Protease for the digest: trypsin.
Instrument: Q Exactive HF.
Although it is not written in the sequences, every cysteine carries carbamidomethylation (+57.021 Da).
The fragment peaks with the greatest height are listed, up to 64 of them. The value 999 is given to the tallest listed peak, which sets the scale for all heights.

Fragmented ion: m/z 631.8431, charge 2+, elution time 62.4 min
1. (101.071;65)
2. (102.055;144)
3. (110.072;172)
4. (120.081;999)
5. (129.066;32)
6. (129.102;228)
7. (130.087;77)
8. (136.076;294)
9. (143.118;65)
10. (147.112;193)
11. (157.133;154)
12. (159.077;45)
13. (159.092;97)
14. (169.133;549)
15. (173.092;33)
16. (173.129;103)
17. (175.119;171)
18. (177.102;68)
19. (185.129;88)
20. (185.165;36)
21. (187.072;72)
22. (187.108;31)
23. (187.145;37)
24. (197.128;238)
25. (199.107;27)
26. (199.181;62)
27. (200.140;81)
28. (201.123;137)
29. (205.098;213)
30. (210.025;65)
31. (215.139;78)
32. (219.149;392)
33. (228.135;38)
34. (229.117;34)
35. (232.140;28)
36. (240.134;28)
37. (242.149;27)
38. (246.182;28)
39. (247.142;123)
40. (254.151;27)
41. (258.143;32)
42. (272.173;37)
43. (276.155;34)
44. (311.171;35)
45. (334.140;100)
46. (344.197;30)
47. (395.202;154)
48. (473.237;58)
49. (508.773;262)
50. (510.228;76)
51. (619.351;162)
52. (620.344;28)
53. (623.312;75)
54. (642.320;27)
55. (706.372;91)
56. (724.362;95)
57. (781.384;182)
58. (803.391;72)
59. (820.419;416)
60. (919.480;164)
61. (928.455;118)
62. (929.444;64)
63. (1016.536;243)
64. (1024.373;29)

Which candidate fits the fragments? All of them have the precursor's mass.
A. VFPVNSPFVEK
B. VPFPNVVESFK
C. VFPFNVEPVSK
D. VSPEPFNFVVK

Answer: A

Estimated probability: 99%
Fragment ions: 120.081: imm F | 169.133: int. PV-28 | 820.419: y7 | 219.149: a2 | 508.773: y9^2 | 1016.536: y9 | 197.128: int. PV | 129.102: y1-18 | 147.112: y1 | 919.480: y8 | 619.351: y5 | 102.055: imm E | 201.123: int. VE-28 | 247.142: b2 | 724.362: b7-17 | 706.372: y6 | 130.087: y1-17 | 803.391: y7-17 | 473.237: int. PFVE | 311.171: int. PVN | 229.117: int. VE | 276.155: y2 | 258.143: y2-18 | 344.197: b3 | 642.320: int. PVNSPF